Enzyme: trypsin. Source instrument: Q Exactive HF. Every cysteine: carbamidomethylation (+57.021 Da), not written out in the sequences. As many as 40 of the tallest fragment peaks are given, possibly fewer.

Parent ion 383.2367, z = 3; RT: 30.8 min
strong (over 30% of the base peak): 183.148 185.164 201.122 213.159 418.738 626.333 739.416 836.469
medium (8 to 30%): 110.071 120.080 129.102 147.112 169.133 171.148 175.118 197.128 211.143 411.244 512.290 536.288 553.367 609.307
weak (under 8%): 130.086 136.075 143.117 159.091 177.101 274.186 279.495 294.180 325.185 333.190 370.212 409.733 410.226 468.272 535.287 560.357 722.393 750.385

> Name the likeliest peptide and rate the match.
LVVPINTHVR
Match confidence: 0.99

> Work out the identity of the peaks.
y1 at 175.12, y2 at 274.19, y3 at 411.24, y4 at 512.29, y5 at 626.33, y6 at 739.42, y6 2+ at 370.21, y7 at 836.47, y7 2+ at 418.74, y7 3+ at 279.50, y8 2+ at 468.27, b2 at 213.16, y5-NH3 at 609.31, y6-NH3 at 722.39, y7-H2O 2+ at 409.73, y7-NH3 2+ at 410.23, a2 at 185.16, internal-VP-CO at 169.13, internal-PI-CO at 183.15, internal-VP at 197.13, internal-PI at 211.14, internal-PIN at 325.19, Imm-H at 110.07